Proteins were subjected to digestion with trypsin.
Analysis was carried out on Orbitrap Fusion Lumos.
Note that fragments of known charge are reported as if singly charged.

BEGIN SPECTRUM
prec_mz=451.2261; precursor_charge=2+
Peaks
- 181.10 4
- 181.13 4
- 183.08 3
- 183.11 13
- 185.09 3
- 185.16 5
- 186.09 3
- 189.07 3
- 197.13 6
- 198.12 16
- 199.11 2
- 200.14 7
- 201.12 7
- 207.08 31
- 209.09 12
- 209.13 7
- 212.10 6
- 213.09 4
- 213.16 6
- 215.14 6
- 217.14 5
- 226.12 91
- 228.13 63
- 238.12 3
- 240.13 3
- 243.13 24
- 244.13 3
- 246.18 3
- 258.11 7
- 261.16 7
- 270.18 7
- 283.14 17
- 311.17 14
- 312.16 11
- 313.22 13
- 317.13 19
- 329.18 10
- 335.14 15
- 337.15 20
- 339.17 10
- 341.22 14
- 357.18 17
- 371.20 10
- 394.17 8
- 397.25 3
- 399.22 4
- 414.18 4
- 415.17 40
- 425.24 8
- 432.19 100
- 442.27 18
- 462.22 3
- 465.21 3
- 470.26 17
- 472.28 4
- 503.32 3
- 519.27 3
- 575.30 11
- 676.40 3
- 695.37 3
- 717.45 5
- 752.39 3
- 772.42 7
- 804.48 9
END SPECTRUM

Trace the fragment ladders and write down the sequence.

A neutral mass of 900.438 Da follows from the precursor at m/z 451.2261 with charge 2+.

y ions in order from the C-terminus, measured from water plus a proton (19.018):
y2 207.08: +188.06 = possibly G + M, or S + T (order not shown)
y3 335.14: +128.06 = Q
y4 432.19: +97.05 = P
Delta mass, final y ion to intact peptide (MH+): 469.25 = residues not identified by this step

b ions in order from the N-terminus, measured from a proton (1.007):
b 228.13: +227.12 = possibly A + R, or L/I + N, or Q + V (order not shown)
b 341.22: +113.09 = L/I
b 470.26: +129.04 = E
b 695.37: +225.11 = possibly P + Q (order not shown)
b 752.39: +57.02 = G
Gap between the last b ion and the whole peptide (MH+, less water): 131.04 = M

From these steps alone: <227.12>LEPQGM. Leu and Ile weigh the same, so both are written L.

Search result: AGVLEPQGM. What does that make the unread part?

227.12: AGV, 227.127 by calculation
Its calculated mass is 900.438 Da, and the precursor gives 900.438.

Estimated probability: 99%
Fragment assignments:
mz,ion
189.07,y2-H2O
200.14,a3
207.08,y2
228.13,b3
270.18,internal GVL
283.14,internal PQG
313.22,a4
317.13,y3-H2O
335.14,y3
341.22,b4
399.22,internal GVLE
414.18,y4-H2O
415.17,y4-NH3
432.19,y4
442.27,a5
470.26,b5
695.37,b7
752.39,b8